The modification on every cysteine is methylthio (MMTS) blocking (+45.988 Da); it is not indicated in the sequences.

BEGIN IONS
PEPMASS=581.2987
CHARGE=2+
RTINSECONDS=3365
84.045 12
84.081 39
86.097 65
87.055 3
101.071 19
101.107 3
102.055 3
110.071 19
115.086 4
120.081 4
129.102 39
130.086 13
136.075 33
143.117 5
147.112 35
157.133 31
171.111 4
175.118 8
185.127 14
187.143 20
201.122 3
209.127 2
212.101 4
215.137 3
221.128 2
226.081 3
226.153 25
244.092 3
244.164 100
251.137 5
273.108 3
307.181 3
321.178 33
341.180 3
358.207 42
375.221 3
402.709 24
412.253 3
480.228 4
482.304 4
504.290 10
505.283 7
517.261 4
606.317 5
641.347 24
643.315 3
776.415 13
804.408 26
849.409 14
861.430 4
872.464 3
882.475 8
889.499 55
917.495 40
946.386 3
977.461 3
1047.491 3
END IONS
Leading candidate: ALQNETFPNK (prob. 98%)
Modifications: none
Elemental formula: C51H80N14O17
Mass error: +0.2 ppm
Share of listed intensity explained: 41%
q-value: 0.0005
Taxon: Saccharomyces cerevisiae
Neutral mass: 1160.583 Da
Stretches of unproven order: A1-L2, N4-E5, P8-N9
Fragment assignments:
ion	m/z
immonium E-H2O	84.045
immonium K-NH3	84.081
immonium L/I	86.097
immonium N	87.055
immonium Q	101.071
immonium K	101.107
immonium E	102.055
immonium F	120.081
y1-H2O	129.102
y1-NH3	130.086
y1	147.112
a2	157.133
b2	185.127
y3-NH3	341.180
y3	358.207
y8-H2O^2	480.228
y4	505.283
y5	606.317
y7	849.409
y8	977.461

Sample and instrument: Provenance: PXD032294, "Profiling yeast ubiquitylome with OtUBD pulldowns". The sample was taken from Saccharomyces cerevisiae. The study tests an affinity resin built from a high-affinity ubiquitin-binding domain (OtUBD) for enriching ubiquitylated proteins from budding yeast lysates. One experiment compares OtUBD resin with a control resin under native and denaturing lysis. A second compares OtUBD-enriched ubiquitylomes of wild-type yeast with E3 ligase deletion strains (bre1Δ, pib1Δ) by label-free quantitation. Recorded for this sample: material: whole cell lysate, affinity pulldown eluate; medium: YPD; time: mid-exponential phase. Enzymatic digestion was performed using trypsin. Spectra from Q Exactive.